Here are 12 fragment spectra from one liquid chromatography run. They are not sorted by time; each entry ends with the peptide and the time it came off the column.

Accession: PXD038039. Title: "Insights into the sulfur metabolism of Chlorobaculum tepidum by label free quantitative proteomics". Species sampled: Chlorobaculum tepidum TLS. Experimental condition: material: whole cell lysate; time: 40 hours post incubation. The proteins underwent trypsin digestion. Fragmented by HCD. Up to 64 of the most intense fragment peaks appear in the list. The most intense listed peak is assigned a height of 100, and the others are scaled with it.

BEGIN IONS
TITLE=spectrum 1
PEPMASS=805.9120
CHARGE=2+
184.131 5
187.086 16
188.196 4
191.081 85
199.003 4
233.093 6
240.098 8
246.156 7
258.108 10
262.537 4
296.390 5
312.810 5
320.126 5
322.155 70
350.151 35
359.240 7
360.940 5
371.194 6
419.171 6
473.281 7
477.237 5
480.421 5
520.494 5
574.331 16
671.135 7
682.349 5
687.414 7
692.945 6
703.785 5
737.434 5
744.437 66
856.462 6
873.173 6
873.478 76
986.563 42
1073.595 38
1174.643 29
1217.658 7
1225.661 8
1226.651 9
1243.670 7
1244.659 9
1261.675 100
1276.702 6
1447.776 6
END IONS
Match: YWSTSIEGLTNLAR [99%]
Fragment matches: y12 1261.675 | y8 873.478 | a2 322.155 | y7 744.437 | y9 986.563 | y10 1073.595 | b2 350.151 | y11 1174.643 | y5 574.331 | y12-NH3 1244.659 | y4 473.281 | y3 359.240 | y6 687.414 | y12-H2O 1243.670 | y2 246.156 | b3-H2O 419.171
Elution time: 144.6 minutes

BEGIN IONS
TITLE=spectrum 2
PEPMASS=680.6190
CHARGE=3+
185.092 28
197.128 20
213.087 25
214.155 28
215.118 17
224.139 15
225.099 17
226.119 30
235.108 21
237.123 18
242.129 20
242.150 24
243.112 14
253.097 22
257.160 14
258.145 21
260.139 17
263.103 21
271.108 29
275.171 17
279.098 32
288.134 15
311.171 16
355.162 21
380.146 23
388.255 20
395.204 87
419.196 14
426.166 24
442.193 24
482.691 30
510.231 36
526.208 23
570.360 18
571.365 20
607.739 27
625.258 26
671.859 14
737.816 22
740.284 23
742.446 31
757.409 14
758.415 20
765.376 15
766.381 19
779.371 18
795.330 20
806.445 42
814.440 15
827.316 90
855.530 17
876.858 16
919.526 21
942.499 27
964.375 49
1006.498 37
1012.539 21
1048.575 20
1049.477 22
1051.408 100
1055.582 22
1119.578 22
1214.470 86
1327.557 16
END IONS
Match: WTYDFLYSHSDDDGYR [99%]
Fragment matches: y9 1051.408 | y7 827.316 | y3 395.204 | y10 1214.470 | y8 964.375 | y4 510.231 | internal YD 279.098 | y8²⁺ 482.691 | y10²⁺ 607.739 | y5 625.258 | internal YDF 426.166 | y6 740.284 | y9²⁺ 526.208 | internal TYD 380.146 | y12²⁺ 737.816 | internal DF 263.103 | internal DF-CO 235.108 | y13²⁺ 795.330 | internal SH 225.099 | a2 260.139 | y14²⁺ 876.858 | y11 1327.557 | b2 288.134
Likely interfering peptide: IGDKTYSPQEISAM[+15.9949]ILQK, charge 3, m/z 680.02; its peaks: y2 275.171 | y3 388.255 | b7 765.376 | y7 806.445 | y8 919.526 | y9 1048.575
Elution time: 125.5 minutes

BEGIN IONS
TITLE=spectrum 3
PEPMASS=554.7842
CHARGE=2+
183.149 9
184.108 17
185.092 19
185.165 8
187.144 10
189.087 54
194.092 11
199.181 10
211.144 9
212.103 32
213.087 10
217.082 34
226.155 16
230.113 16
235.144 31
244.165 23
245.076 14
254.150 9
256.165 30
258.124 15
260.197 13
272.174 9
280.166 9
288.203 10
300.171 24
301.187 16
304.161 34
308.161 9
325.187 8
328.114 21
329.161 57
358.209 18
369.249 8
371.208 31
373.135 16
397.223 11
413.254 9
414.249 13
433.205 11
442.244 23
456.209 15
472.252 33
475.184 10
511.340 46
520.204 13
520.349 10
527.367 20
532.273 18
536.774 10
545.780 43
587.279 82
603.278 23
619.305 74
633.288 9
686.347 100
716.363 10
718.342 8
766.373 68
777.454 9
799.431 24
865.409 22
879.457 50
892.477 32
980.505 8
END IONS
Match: QTLFSVEER [99%]
Fragment matches: y5 619.305 | y6 766.373 | y7 879.457 | p-H2O²⁺ 545.780 | y2 304.161 | b4-H2O 472.252 | b2-H2O 212.103 | y4 532.273 | b2 230.113 | y4-NH3²⁺ 258.124 | y3 433.205 | b2-NH3 213.087 | b3-H2O 325.187 | y8 980.505
Elution time: 91.1 minutes

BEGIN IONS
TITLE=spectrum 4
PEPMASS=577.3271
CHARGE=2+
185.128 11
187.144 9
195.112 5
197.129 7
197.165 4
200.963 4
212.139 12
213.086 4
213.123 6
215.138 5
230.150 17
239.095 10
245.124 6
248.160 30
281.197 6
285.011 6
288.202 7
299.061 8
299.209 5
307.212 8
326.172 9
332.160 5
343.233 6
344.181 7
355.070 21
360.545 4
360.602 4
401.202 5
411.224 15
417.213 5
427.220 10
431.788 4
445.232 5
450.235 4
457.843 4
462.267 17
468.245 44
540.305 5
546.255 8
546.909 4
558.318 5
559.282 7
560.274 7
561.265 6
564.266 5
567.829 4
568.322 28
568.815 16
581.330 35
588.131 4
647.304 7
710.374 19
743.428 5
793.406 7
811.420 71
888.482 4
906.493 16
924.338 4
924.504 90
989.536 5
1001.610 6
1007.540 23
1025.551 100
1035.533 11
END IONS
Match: KTITEIGYTK [99%]
Fragment matches: y9 1025.551 | y8 924.504 | y7 811.420 | y4 468.245 | y5 581.330 | y2 248.160 | p-H2O²⁺ 568.322 | b9 1007.540 | y6 710.374 | b2 230.150 | b8 906.493 | p-NH3²⁺ 568.815 | y3 411.224 | b2-H2O 212.139 | internal TI-CO 187.144 | internal ITE-H2O 326.172 | internal TI-H2O 197.129 | internal ITE 344.181 | y7-H2O 793.406 | b3 343.233 | b2-NH3 213.123 | b8-NH3²⁺ 445.232 | b7 743.428 | internal TEIG 401.202 | b9-H2O 989.536 | internal TI 215.138 | b8-H2O 888.482 | y4-H2O 450.235
Elution time: 61.8 minutes

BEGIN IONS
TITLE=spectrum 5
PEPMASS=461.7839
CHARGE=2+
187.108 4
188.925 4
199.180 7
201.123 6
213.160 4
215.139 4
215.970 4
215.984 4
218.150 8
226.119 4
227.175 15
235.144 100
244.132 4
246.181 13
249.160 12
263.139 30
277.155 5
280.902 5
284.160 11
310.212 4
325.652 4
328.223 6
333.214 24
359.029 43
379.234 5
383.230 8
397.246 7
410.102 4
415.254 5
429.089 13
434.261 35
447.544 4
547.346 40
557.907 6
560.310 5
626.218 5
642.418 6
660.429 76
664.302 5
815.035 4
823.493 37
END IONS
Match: VYILTSVK [99%]
Fragment matches: a2 235.144 | y6 660.429 | y5 547.346 | y7 823.493 | y4 434.261 | b2 263.139 | y3 333.214 | internal IL 227.175 | y2 246.181 | internal YI-CO 249.160 | internal IL-CO 199.180 | internal ILT 328.223 | y6-H2O 642.418 | internal ILTS 415.254 | internal YI 277.155 | internal ILT-H2O 310.212 | internal LT 215.139 | internal SV 187.108
Elution time: 95.2 minutes

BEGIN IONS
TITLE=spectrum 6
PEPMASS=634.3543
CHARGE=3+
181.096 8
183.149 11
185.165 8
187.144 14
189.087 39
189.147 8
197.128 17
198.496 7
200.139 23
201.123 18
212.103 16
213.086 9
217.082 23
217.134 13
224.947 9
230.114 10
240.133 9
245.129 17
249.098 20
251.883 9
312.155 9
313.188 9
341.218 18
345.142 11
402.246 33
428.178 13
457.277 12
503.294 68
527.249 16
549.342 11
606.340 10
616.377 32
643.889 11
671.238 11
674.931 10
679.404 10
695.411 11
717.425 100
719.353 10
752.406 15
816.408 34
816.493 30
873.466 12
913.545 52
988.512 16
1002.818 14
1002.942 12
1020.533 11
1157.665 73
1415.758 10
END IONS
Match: SEQTVAKPFPVTITGLGR [99%]
Fragment matches: y7 717.425 | y11 1157.665 | y5 503.294 | y9 913.545 | a2 189.087 | y4 402.246 | y6 616.377 | y8 816.493 | internal AK 200.139 | b2 217.082 | internal TV 201.123 | internal PV 197.128 | internal PF 245.129 | b9 988.512 | b5-H2O 527.249 | internal QT-H2O 212.103 | internal PF-CO 217.134 | b4-H2O 428.178 | y9²⁺ 457.277 | b3 345.142 | internal QT 230.114
Elution time: 126.9 minutes

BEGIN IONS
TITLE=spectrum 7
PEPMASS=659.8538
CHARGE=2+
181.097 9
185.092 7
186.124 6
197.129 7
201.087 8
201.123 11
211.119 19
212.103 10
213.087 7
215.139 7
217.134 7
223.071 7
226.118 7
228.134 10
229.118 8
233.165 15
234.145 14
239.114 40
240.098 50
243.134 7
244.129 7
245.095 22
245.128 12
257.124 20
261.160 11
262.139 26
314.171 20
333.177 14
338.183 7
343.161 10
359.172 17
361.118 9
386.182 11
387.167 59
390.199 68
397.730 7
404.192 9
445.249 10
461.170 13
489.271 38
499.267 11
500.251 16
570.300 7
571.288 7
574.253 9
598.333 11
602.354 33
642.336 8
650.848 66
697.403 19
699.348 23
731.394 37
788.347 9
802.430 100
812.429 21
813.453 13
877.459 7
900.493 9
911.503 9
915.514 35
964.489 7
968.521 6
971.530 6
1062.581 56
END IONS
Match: QQFLAELVGADK [99%]
Fragment matches: y8 802.430 | y4 390.199 | p-H2O²⁺ 650.848 | b3-NH3 387.167 | y10 1062.581 | b2-NH3 240.098 | b2-H2O 239.114 | y5 489.271 | y7 731.394 | y9 915.514 | y6 602.354 | y2 262.139 | b6-H2O 699.348 | b7-H2O 812.429 | b2 257.124 | internal LAE 314.171 | b4-NH3 500.251 | internal FL-CO 233.165 | y3 333.177 | b3-H2O 386.182 | internal FL 261.160 | b4-H2O 499.267 | internal VGAD 343.161 | internal VGA 228.134 | b8-H2O 911.503 | b3 404.192 | internal AE 201.087 | internal EL 243.134 | b5-H2O 570.300 | y2-H2O 244.129 | internal EL-CO 215.139 | b5-NH3 571.288 | b9-H2O 968.521
Likely interfering peptide: VTHLFVPM[+15.9949]ASGAM[+15.9949]ISGIGR, charge 3, m/z 659.34; its peaks: b2 201.123 | b3 338.183 | b5 598.333 | b6 697.403 | y9 877.459 | y10 964.489
Elution time: 134.0 minutes

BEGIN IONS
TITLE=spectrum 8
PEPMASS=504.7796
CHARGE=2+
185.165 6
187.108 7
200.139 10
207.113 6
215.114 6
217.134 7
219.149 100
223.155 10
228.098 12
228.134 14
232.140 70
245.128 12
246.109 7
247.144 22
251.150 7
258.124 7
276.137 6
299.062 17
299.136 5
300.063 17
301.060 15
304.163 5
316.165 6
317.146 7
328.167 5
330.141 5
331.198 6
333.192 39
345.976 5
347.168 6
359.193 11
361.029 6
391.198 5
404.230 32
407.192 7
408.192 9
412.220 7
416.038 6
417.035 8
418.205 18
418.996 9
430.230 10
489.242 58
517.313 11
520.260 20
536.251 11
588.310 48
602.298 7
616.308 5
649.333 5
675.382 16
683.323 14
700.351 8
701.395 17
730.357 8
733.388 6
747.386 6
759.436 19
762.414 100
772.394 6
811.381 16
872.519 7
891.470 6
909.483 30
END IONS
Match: VFSSAIAWK [99%]
Fragment matches: y7 762.414 | a2 219.149 | y2 333.192 | y3 404.230 | y8 909.483 | b2 247.144 | y6 675.382 | internal SSA-H2O 228.098 | internal SSAI 359.193 | y4 517.313 | internal SSA 246.109 | y8-H2O 891.470 | b3-H2O 316.165
Elution time: 105.8 minutes

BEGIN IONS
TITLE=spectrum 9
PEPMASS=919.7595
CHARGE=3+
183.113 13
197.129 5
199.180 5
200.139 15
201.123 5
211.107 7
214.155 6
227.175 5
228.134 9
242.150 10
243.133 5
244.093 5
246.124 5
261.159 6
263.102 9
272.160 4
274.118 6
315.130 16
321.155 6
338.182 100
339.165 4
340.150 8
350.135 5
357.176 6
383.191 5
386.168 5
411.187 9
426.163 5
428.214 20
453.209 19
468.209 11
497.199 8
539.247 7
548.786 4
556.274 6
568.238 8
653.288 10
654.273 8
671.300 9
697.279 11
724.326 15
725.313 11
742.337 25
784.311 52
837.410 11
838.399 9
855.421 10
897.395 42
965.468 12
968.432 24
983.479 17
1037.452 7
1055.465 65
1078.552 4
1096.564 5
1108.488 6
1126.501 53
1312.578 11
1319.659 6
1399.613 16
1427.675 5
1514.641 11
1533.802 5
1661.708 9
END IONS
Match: QVEAGADAIQIFDSWASALSEDDYR [99%]
Fragment matches: y2 338.182 | y9 1055.465 | y10 1126.501 | y6 784.311 | y7 897.395 | b8 742.337 | y8 968.432 | b4 428.214 | y3 453.209 | b10 983.479 | internal AGAD 315.130 | y12 1399.613 | b8-H2O 724.326 | a2 200.139 | internal LS-H2O 183.113 | b10-H2O 965.468 | y11 1312.578 | b9-H2O 837.410 | y5 697.279 | y13 1514.641 | b5-NH3 468.209 | b8-NH3 725.313 | b9 855.421 | b7-H2O 653.288 | internal IQ 242.150 | b4-NH3 411.187 | b7 671.300 | y14 1661.708 | internal FD 263.102 | b9-NH3 838.399 | b2 228.134 | b7-NH3 654.273 | b3-NH3 340.150 | y4 568.238 | b6-NH3 539.247 | b2-NH3 211.107 | y9-H2O 1037.452 | y2-NH3 321.155 | b6 556.274 | internal IF 261.159 | internal IQ-CO 214.155 | y10-H2O 1108.488 | internal SW 274.118 | b3 357.176 | b14-H2O 1427.675 | internal SW-CO 246.124 | internal FDS 350.135 | internal LS 201.123 | b11 1096.564 | internal GAD 244.093 | b11-H2O 1078.552 | b3-H2O 339.165 | internal SAL 272.160
Elution time: 188.1 minutes

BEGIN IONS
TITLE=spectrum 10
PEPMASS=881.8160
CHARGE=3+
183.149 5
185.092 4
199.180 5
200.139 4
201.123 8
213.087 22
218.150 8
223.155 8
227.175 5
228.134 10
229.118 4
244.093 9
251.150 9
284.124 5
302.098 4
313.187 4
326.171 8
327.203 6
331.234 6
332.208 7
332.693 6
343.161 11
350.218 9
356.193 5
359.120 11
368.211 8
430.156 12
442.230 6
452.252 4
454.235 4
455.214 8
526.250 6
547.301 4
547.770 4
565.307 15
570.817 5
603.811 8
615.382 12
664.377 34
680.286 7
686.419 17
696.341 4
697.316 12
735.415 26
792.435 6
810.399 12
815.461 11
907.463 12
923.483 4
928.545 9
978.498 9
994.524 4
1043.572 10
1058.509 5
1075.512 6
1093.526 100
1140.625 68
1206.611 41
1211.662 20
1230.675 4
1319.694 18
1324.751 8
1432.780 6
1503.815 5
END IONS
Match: HIVSQVAGDADILLAPDIEAGNILAK [99%]
Fragment matches: b11 1093.526 | y11 1140.625 | b12 1206.611 | b6 664.377 | b7 735.415 | internal PD 213.087 | y12 1211.662 | b13 1319.694 | y7 686.419 | b5 565.307 | y6 615.382 | b9 907.463 | internal GDAD 359.120 | y8 815.461 | internal VAGD 343.161 | y10 1043.572 | internal QV 228.134 | y9 928.545 | b2 251.150 | internal AGD 244.093 | b10 978.498 | b3 350.218 | internal PDI 326.171 | y13 1324.751 | b12²⁺ 603.811 | y2 218.150 | a2 223.155 | b7²⁺ 368.211 | y2-NH3 201.123 | internal PDIE 455.214 | b3-H2O 332.208 | internal PDIEA 526.250 | b8 792.435 | b14 1432.780 | b6²⁺ 332.693 | y3 331.234 | b11-H2O 1075.512 | b15 1503.815 | y11²⁺ 570.817 | internal IL 227.175 | internal IL-CO 199.180 | internal QVAG 356.193 | internal APD 284.124 | b5-H2O 547.301 | internal PD-CO 185.092 | b9²⁺ 454.235 | internal DAD 302.098 | y2-H2O 200.139 | internal DI 229.118
Elution time: 176.7 minutes

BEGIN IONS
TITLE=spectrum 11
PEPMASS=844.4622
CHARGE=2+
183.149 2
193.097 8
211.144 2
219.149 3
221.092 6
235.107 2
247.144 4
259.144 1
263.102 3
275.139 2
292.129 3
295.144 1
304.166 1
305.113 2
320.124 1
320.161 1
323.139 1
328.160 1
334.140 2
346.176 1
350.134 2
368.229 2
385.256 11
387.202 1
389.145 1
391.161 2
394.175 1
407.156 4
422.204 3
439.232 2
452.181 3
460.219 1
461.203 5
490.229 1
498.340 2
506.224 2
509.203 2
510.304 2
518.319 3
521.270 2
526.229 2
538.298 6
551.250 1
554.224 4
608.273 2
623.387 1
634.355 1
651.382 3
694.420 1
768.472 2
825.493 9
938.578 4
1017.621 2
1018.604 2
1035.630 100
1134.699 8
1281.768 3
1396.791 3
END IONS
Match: GYADFVPLGGNVIPLR [99%]
Fragment matches: y10 1035.630 | y3 385.256 | y8 825.493 | y11 1134.699 | a2 193.097 | internal PLGGNV 538.298 | b2 221.092 | b4 407.156 | internal FV 247.144 | y9 938.578 | b5 554.224 | y12 1281.768 | internal FV-CO 219.149 | b3 292.129 | internal DF 263.102 | y13 1396.791 | y10²⁺ 518.319 | internal PL-CO 183.149 | y4 498.340 | internal YA 235.107 | a5 526.229 | internal PLGGN 439.232 | y10-NH3 1018.604 | internal ADF 334.140 | internal YAD 350.134 | y3-NH3 368.229 | y7 768.472 | internal PL 211.144 | internal GGNV 328.160 | y6-NH3 694.420 | b4-H2O 389.145
Elution time: 164.4 minutes

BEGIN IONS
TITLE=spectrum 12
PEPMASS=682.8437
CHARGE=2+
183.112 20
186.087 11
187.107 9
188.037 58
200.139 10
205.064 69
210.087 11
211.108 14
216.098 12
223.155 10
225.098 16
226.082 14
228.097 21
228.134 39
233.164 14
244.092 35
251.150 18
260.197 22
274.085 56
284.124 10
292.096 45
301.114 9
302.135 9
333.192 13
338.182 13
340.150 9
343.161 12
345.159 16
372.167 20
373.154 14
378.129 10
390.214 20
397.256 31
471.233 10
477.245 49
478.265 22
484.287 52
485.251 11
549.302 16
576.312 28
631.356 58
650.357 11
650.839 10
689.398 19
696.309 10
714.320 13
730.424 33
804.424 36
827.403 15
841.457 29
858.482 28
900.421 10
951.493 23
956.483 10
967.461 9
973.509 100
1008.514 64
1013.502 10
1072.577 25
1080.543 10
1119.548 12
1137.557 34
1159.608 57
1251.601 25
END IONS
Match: INEGFDLVSGWK [99%]
Fragment matches: y9 1008.514 | y4 477.245 | b2 228.134 | y7 804.424 | y10 1137.557 | y5 576.312 | y11 1251.601 | y8 951.493 | y3 390.214 | y6 689.398 | b2-NH3 211.108 | y2 333.192 | y10-H2O 1119.548 | a2 200.139 | b3-NH3 340.150 | internal NEG 301.114
Elution time: 135.1 minutes